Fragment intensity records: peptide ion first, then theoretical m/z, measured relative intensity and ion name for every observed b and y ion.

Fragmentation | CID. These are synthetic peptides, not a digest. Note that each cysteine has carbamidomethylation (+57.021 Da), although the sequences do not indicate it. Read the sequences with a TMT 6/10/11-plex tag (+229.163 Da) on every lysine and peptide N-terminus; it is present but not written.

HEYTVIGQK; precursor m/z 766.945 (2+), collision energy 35
367.23   360 b1
376.28   280 y1
430.23   10 b5++
486.77   20 b6++
496.27   480 b2
504.33   120 y2
515.28   20 b7++
519.31   10 y7++
561.36   999 y3
659.34   400 b3
674.44   669 y4
760.38   30 b4
773.51   170 y5
859.45   519 b5
874.56   440 y6
972.54   549 b6
1029.56   120 b7
1037.62   669 y7
1157.62   150 b8
1166.66   470 y8

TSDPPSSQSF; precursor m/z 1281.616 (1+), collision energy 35
418.25   20 b2
533.28   649 b3
652.29   30 y6
749.35   999 y7
814.41   20 b6
864.37   10 y8
901.45   30 b7
1029.51   70 b8
1116.54   60 b9

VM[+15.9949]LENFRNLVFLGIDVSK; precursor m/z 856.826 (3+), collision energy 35
376.28   285 y1
463.31   571 y2
562.38   999 y3
677.40   571 y4
731.41   428 b10++
790.49   285 y5
804.94   571 b11++
889.99   571 b13++
926.04   428 y14++
946.54   571 b14++
960.59   143 y7
1004.05   571 b15++
1047.10   143 y16++
1053.58   571 b16++
1097.10   285 b17++
1107.66   285 y8
1120.62   428 y17++
1206.73   714 y9

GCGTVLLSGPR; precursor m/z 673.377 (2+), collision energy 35
272.17   30 y2
287.19   140 b1
329.19   120 y3
371.23   10 y7++
416.23   190 y4
447.22   130 b2
504.24   80 b3
529.31   180 y5
530.28   40 y10++
605.29   230 b4
642.39   410 y6
704.36   629 b5
741.46   150 y7
817.44   999 b6
842.51   120 y8
899.53   380 y9
930.53   919 b7
1017.56   629 b8
1059.56   230 y10
1074.58   320 b9
1171.63   130 b10

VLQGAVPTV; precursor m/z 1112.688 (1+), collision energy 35
329.24   20 b1
442.32   60 b2
570.38   130 b3
627.40   180 b4
698.44   759 b5
784.46   10 y8
797.51   999 b6
894.56   10 b7
995.61   80 b8

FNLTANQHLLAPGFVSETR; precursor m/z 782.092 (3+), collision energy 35
276.17   30 y2
446.73   10 y8++
491.28   20 b2
492.24   20 y4
578.31   589 b8++
591.31   20 y5
604.37   30 b3
634.85   959 b9++
663.86   50 y12++
691.39   809 b10++
705.41   70 b4
726.91   999 b11++
727.89   100 y13++
738.38   20 y6
795.40   40 y7
820.43   10 y15++
877.48   20 b14++
890.49   70 b6
892.45   879 y8
927.50   40 y17++
963.49   420 y9
970.53   10 b16++
984.52   30 y18++
1018.55   250 b7
1035.05   70 b17++
1076.57   549 y10
1155.61   20 b8
1189.66   150 y11
1326.72   20 y12
1452.82   10 b11

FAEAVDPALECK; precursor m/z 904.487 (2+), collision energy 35
376.28   40 y1
377.24   50 b1
448.28   50 b2
536.31   90 y2
577.32   130 b3
648.36   130 b4
665.35   60 y3
747.42   100 b5
778.43   40 y4
849.47   30 y5
862.45   959 b6
946.52   999 y6
1030.54   20 b8
1061.55   100 y7
1143.62   20 b9
1160.62   50 y8
1231.66   70 y9
1272.67   40 b10
1360.70   30 y10
1431.74   30 y11
1432.70   30 b11

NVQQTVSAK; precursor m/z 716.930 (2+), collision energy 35
344.21   487 b1
376.28   487 y1
443.28   461 b2
447.31   307 y2
495.79   26 y7++
534.34   794 y3
571.34   410 b3
633.41   538 y4
699.40   999 b4
734.46   563 y5
800.45   359 b5
862.52   435 y6
899.51   435 b6
986.55   333 b7
990.58   692 y7
1057.58   205 b8
1089.65   307 y8

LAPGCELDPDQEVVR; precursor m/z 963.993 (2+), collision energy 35
343.25   70 b1
373.26   20 y3
414.29   150 b2
630.36   310 y5
728.40   20 b5
757.35   20 y13++
792.87   20 y14++
842.44   999 y7
857.44   50 b6
970.52   30 b7
1070.55   30 y9
1085.55   839 b8
1199.59   10 y10
1297.63   150 b10
1416.64   20 y12
1513.70   220 y13
1554.73   10 b12
1584.73   60 y14
1752.87   20 b14

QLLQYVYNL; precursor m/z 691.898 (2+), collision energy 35
246.14   103 y2
358.23   13 b1
409.21   333 y3
471.31   26 b2
508.28   90 y4
584.40   141 b3
671.34   128 y5
712.46   320 b4
799.40   64 y6
875.52   333 b5
912.48   26 y7
974.59   999 b6
1025.57   13 y8
1137.65   372 b7

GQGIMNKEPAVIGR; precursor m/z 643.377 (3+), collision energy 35
232.14   20 y2
287.19   51 b1
345.22   41 y3
415.25   82 b2
444.29   41 y4
472.27   122 b3
515.33   31 y5
549.85   102 y8++
585.36   224 b4
594.35   398 b7++
606.87   143 y9++
612.38   836 y6
658.87   999 b8++
672.39   122 y10++
707.40   61 b9++
716.40   92 b5
728.93   194 y11++
741.43   102 y7
742.92   408 b10++
757.44   184 y12++
792.45   550 b11++
821.47   71 y13++
830.44   71 b6
848.99   143 b12++
877.51   500 b13++
1098.68   10 y8
1187.70   10 b7
1212.73   10 y9
1343.77   20 y10

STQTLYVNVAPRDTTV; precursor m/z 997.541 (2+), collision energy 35
317.20   50 b1
418.25   60 b2
435.21   40 y4
536.29   10 y10++
546.31   180 b3
591.31   40 y5
647.36   330 b4
688.36   490 y6
724.89   10 y13++
759.40   480 y7
760.44   629 b5
780.44   130 b12++
837.95   999 b13++
839.44   50 y15++
858.47   160 y8
888.48   140 b14++
923.50   619 b6
939.00   290 b15++
972.51   460 y9
1022.57   370 b7
1071.58   400 y10
1136.61   380 b8
1234.64   549 y11
1235.68   699 b9
1306.72   490 b10
1347.73   250 y12
1448.77   220 y13
1559.87   40 b12
1576.83   70 y14
1677.88   120 y15